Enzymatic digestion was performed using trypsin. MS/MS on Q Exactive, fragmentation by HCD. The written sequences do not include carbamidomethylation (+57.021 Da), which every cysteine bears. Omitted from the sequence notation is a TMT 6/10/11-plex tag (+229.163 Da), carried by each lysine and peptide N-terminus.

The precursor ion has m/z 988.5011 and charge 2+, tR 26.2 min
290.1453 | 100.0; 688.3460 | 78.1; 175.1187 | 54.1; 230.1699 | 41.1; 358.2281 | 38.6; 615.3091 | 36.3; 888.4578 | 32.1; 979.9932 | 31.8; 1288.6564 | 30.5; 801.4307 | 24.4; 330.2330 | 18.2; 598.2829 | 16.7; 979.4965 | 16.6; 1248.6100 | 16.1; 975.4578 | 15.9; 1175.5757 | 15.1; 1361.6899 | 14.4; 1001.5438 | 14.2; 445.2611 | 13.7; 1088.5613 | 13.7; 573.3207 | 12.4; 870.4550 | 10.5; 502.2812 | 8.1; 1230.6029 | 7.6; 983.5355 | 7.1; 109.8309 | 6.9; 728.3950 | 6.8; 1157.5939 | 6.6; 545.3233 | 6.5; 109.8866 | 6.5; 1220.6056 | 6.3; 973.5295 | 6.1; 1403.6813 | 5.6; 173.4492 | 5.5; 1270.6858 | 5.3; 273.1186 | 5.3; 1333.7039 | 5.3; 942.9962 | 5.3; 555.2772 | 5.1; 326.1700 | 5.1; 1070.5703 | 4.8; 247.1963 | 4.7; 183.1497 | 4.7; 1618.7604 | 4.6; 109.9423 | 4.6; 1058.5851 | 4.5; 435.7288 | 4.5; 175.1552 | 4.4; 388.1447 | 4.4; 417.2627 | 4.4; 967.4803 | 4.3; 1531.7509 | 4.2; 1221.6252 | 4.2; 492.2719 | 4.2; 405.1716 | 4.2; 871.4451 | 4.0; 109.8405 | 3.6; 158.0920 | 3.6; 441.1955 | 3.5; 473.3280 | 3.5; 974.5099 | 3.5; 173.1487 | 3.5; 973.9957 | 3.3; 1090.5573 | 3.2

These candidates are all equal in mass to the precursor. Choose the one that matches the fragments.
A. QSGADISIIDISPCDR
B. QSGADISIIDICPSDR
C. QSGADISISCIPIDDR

C
Tally of matched b and y ions: 17 for A, 17 for B and 21 for C.

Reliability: 0.99
What each peak is: 290.1453 (y2), 688.3460 (b5), 175.1187 (y1), 230.1699 (cleaved tag), 358.2281 (b1), 615.3091 (y5), 888.4578 (b7), 979.9932 (p-NH3++), 1288.6564 (y11), 801.4307 (b6), 330.2330 (a1), 598.2829 (y5-NH3), 979.4965 (p-H2O++), 1248.6100 (b10), 975.4578 (y8), 1175.5757 (y10), 1361.6899 (b11), 1001.5438 (b8), 445.2611 (b2), 573.3207 (b4), 870.4550 (b7-H2O), 502.2812 (b3), 1230.6029 (b10-H2O), 983.5355 (b8-H2O), 728.3950 (y6), 545.3233 (a4), 1220.6056 (a10), 1403.6813 (y12), 273.1186 (y2-NH3), 1333.7039 (a11), 326.1700 (PID internal), 1070.5703 (b9-H2O), 1618.7604 (y15), 388.1447 (y3-NH3), 417.2627 (a2), 1531.7509 (y14), 405.1716 (y3), 158.0920 (y1-NH3), 441.1955 (PIDD internal)